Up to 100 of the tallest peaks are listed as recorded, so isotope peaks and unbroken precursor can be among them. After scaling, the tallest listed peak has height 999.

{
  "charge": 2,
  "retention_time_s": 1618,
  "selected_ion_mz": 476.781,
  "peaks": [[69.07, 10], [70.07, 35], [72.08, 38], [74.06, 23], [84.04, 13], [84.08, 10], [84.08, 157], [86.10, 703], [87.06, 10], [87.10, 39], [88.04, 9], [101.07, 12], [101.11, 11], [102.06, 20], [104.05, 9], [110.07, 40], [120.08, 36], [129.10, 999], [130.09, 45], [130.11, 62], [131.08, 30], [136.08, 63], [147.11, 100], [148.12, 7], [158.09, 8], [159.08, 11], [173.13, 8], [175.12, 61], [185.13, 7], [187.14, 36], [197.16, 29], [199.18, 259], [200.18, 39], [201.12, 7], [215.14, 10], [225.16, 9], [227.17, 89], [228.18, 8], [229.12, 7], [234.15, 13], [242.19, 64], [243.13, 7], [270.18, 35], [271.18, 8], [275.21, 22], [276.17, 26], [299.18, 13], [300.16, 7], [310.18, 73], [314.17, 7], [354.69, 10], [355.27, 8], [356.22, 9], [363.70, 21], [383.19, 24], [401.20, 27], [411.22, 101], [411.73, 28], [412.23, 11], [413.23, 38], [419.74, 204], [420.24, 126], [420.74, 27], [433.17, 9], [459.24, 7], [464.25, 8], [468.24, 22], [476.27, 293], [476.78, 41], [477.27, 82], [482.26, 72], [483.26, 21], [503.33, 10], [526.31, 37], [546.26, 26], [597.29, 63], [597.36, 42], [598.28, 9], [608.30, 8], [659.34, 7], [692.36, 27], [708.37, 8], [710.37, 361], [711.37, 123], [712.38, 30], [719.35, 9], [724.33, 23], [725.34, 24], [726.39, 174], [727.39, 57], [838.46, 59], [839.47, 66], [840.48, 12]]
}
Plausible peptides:
* ILEAIHTR - 0.98
Modifications: none
Calculated monoisotopic mass: 951.5502 Da
Share of listed intensity explained: 32%
Bond coverage: 7 of 7
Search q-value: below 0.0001
Protein: Tyrosinase copper-binding domain-containing protein (100116823, A0A7M6UVN2)
Location: 314-321
Precursor neutral mass: 951.547 Da
Residues the ladder does not order: none
Ion assignments:
175.12: y1
276.17: y2
413.23: y3
526.31: y4
299.18: y5++
726.39: y6
363.70: y6++
839.47: y7
227.17: b2
356.22: b3
158.09: y1-NH3
708.37: y6-H2O
354.69: y6-H2O++
199.18: a2
476.78: p++
314.17: int. LEA
74.06: Imm-T
84.04: Imm-E-H2O
86.10: Imm-L/I
102.06: Imm-E
110.07: Imm-H
87.10: Imm-L/I isotope
200.18: a2 isotope
228.18: b2 isotope
727.39: y6 isotope
840.48: y7 isotope
Probably mixed in: IKLDATYK [z=2] - y1 147.11, b2 242.19, y2 310.18, b3 355.27, y3 411.22, y4 482.26, y5 597.29, y6 710.37, y7 838.46

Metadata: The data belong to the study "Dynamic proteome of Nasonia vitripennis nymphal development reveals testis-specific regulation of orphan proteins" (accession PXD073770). This sample is of Nasonia vitripennis origin. Cleavage enzyme: trypsin. Spectrometer: Q Exactive HF.